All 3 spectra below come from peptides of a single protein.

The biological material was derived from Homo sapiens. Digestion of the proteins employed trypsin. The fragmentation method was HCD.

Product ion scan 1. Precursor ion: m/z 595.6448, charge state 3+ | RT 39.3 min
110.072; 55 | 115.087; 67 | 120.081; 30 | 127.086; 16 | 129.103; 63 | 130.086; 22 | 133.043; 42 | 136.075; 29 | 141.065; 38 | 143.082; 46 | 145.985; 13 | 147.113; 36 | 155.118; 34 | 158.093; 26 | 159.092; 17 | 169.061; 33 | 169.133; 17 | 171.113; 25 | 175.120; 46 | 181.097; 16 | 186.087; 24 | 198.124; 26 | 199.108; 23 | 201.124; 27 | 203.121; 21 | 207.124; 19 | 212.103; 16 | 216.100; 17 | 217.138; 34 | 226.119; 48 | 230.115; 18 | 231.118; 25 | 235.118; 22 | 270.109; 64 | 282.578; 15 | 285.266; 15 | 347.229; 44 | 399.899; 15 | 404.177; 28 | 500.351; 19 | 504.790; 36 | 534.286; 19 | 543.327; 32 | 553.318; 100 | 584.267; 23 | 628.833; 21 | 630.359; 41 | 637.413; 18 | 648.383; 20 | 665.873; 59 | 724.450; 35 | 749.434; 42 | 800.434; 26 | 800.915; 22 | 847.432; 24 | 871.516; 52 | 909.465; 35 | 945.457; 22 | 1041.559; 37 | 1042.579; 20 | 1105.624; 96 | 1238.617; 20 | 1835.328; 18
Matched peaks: 175.120: y1 +R | 500.351: y4 +VIL | 637.413: y5 +H | 724.450: y6 +S | 871.516: y7 +F | 504.790: y8^2 +H | 1105.624: y9 +P | 553.318: y9^2 | 665.873: y11^2 +PQ | 800.434: y14^2 +PGD | 186.087: b2 +AN | 169.061: b2-NH3 | 158.093: a2 | 270.109: int. PGD | 110.072: imm. H | 120.081: imm. F
Candidate: ANPGDPQPHFSHVILR, probability 99%

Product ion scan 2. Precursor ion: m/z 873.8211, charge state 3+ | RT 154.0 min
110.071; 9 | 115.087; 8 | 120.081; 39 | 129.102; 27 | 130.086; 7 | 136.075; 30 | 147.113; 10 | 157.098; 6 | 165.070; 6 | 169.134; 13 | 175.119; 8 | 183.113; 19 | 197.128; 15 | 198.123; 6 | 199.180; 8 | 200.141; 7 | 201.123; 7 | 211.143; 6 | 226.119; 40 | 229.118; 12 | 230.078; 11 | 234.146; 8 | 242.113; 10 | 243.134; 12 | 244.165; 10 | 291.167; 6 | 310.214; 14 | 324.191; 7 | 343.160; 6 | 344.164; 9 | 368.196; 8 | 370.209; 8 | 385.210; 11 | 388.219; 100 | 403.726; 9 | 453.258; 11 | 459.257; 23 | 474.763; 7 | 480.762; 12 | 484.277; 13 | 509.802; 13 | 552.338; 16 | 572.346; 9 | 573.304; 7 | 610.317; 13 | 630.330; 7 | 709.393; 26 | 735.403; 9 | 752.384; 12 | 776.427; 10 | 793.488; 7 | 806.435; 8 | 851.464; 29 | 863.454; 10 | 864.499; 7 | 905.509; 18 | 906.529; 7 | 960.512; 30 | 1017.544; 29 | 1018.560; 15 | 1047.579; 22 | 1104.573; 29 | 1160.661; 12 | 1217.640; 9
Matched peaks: 147.113: y1 +K | 234.146: y2 +S | 291.167: y3 +G | 388.219: y4 +P | 459.257: y5 +A | 572.346: y6 +L | 776.427: y8 +GF | 863.454: y9 +S | 960.512: y10 +P | 480.762: y10^2 | 1017.544: y11 +G | 1104.573: y12 +S | 1217.640: y13 +L | 368.196: b4 | 752.384: b8 | 851.464: b9 +V | 1047.579: b11 +PV | 1160.661: b12 +L | 129.102: y1-H2O | 130.086: y1-NH3 | 370.209: y4-H2O | 115.087: a2 | 169.134: int. VP-CO | 183.113: int. TV-H2O | 197.128: int. VP | 198.123: int. PQ-CO | 201.123: int. TV | 226.119: int. PQ | 242.113: int. SGP | 243.134: int. LE | 310.214: int. PVL | 385.210: int. PSTV | 484.277: int. PSTVV | 552.338: int. PVLLE | 573.304: int. PSGFLA | 610.317: int. PQPSTV | 120.081: imm. F
Candidate: AAPQPSTVVPVLLELSGPSGFLAPGSK, probability 99%

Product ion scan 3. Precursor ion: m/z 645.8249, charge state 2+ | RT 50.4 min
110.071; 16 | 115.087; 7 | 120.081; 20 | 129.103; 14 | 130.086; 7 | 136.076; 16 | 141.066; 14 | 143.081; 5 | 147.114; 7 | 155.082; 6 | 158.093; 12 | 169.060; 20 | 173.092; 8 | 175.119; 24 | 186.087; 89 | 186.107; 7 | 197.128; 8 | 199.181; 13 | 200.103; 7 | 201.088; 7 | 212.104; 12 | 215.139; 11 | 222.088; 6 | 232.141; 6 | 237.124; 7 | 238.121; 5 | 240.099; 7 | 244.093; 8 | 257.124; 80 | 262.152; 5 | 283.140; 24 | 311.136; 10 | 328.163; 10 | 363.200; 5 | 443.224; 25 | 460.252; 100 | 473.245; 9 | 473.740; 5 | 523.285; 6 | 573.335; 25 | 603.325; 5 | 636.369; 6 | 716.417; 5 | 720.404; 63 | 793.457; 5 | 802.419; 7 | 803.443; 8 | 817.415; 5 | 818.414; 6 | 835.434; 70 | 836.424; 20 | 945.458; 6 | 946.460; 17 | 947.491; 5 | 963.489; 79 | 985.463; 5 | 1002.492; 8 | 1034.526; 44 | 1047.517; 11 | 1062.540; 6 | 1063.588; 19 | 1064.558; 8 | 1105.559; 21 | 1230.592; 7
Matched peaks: 175.119: y1 +R | 262.152: y2 +S | 363.200: y3 +T | 460.252: y4 +P | 573.335: y5 +L | 720.404: y6 +F | 835.434: y7 +D | 963.489: y8 +Q | 1034.526: y9 +A | 1105.559: y10 +A | 186.087: b2 +AN | 257.124: b3 +A | 328.163: b4 +A | 443.224: y4-NH3 | 817.415: y7-H2O | 946.460: y8-NH3 | 473.245: y8-H2O^2 | 473.740: y8-NH3^2 | 169.060: b2-NH3 | 240.099: b3-NH3 | 311.136: b4-NH3 | 158.093: a2 | 115.087: int. AA-CO | 143.081: int. AA | 200.103: int. AQ | 244.093: int. QD | 120.081: imm. F
Candidate: ANAAQDFLPTSR, probability 99%

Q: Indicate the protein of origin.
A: von Willebrand factor A domain-containing protein 7 (VWA7, Q9Y334).

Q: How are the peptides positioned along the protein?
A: ANAAQDFLPTSR (110-121), ANPGDPQPHFSHVILR (644-659), AAPQPSTVVPVLLELSGPSGFLAPGSK (715-741).

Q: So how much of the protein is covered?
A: The coverage comes to 55 of 891 residues, or 6%.